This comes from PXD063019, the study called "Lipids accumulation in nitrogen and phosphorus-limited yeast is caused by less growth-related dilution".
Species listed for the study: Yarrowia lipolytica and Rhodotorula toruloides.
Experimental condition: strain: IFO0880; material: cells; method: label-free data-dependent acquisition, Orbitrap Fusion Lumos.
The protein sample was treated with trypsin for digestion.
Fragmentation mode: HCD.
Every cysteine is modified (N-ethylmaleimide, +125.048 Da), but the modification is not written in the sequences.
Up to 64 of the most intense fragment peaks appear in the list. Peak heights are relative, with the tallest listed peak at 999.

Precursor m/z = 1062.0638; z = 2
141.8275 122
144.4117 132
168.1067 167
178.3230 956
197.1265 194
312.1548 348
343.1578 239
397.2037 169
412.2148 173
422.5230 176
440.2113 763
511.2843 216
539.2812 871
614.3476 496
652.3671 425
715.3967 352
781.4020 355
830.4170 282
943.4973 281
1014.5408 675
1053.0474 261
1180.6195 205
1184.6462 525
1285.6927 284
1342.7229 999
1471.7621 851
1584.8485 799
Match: PVDGAVIEGTGIALDTPEAVAK, probability 0.50; or PVDGAVIEGTGLALDTPEAVAK, probability 0.50
Mass alone cannot separate the I and L versions.
Marked peaks, assuming the first: 1342.7229 [y14] | 539.2812 [b6] | 1471.7621 [y15] | 1584.8485 [y16] | 440.2113 [b5] | 1014.5408 [y10] | 1184.6462 [y12] | 614.3476 [y6] | 652.3671 [b7] | 781.4020 [b8] | 715.3967 [y7] | 312.1548 [b3] | 1285.6927 [y13] | 830.4170 [y8] | 943.4973 [y9] | 1053.0474 [prec-H2O++] | 343.1578 [VDGA internal] | 511.2843 [a6] | 1180.6195 [b13] | 197.1265 [b2] | 412.2148 [a5] | 397.2037 [PEAV internal]